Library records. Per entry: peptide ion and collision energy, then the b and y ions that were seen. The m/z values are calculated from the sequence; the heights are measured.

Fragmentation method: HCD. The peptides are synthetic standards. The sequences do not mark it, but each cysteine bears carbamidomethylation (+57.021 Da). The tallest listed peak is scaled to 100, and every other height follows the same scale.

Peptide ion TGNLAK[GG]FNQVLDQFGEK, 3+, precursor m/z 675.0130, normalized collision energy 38
147.113:15% y1; 159.076:28% b2
273.119:65% b3; 276.155:5% y2
333.177:43% y3; 386.203:13% b4
457.241:12% b5; 480.245:47% y4
480.749:4% b8²⁺; 608.304:32% y5
699.378:9% b6; 723.331:62% y6
819.418:2% y13²⁺; 836.415:100% y7
846.447:8% b7; 935.483:35% y8
960.490:3% b8; 1063.542:6% y9
1088.548:3% b9; 1177.585:9% y10
1324.653:9% y11

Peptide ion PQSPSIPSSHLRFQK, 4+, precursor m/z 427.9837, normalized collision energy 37
147.113:16% y1; 226.119:100% b2
275.171:3% y2; 313.151:90% b3
367.205:15% y9³⁺; 410.203:5% b4
414.746:28% y6²⁺; 422.240:8% y3
458.262:24% y7²⁺; 497.235:63% b5
501.778:48% y8²⁺; 550.304:57% y9²⁺
578.341:20% y4; 610.320:2% b6
691.425:40% y5; 828.484:19% y6
915.516:17% y7; 1002.548:26% y8

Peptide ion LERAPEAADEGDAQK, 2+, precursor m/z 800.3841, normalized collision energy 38
147.113:26% y1; 243.134:6% b2
275.171:10% y2; 346.208:22% y3
384.206:7% b7²⁺; 399.235:21% b3
461.235:4% y4; 470.272:14% b4
477.238:13% b9²⁺; 518.257:10% y5
541.759:3% b10²⁺; 627.784:5% b12²⁺
647.299:11% y6; 696.367:28% b6
762.326:3% y7; 767.405:18% b7
833.364:4% y8; 838.442:27% b8
904.401:3% y9; 953.469:82% b9
1082.511:16% b10; 1130.496:7% y11
1139.533:9% b11; 1254.560:100% b12
1325.597:20% b13; 1453.655:8% b14

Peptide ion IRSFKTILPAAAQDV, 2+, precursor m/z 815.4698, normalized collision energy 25
118.086:3% y1; 233.113:3% y2
270.192:3% b2; 361.172:14% y3
432.209:7% y4; 503.246:6% y5
504.293:3% b4; 564.350:8% b10²⁺
599.869:23% b11²⁺; 632.388:11% b5
635.388:23% b12²⁺; 671.336:84% y7
699.417:62% b13²⁺; 733.436:4% b6
756.930:100% b14²⁺; 784.420:21% y8
846.520:28% b7; 959.604:97% b8
998.552:3% y10; 1056.656:4% b9
1127.693:14% b10; 1198.731:16% b11
1269.768:18% b12

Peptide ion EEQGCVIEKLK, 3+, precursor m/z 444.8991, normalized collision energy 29
147.113:42% y1; 259.092:5% b2
259.171:2% y4²⁺; 260.197:25% y2
315.713:16% y5²⁺; 365.247:12% y6²⁺
388.292:29% y3; 473.773:80% y8²⁺
517.334:85% y4; 537.802:12% y9²⁺
604.203:4% b5; 630.419:100% y5
729.487:49% y6; 889.518:4% y7
946.539:5% y8

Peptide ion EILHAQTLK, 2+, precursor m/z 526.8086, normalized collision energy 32
147.113:85% y1; 243.134:68% b2
260.197:27% y2; 349.203:95% y6²⁺
356.218:4% b3; 361.245:19% y3
397.214:3% b7²⁺; 405.745:94% y7²⁺
462.287:17% y8²⁺; 489.303:20% y4
493.277:17% b4; 560.340:96% y5
564.314:16% b5; 692.373:17% b6
697.399:100% y6; 793.420:33% b7
810.483:71% y7; 906.504:12% b8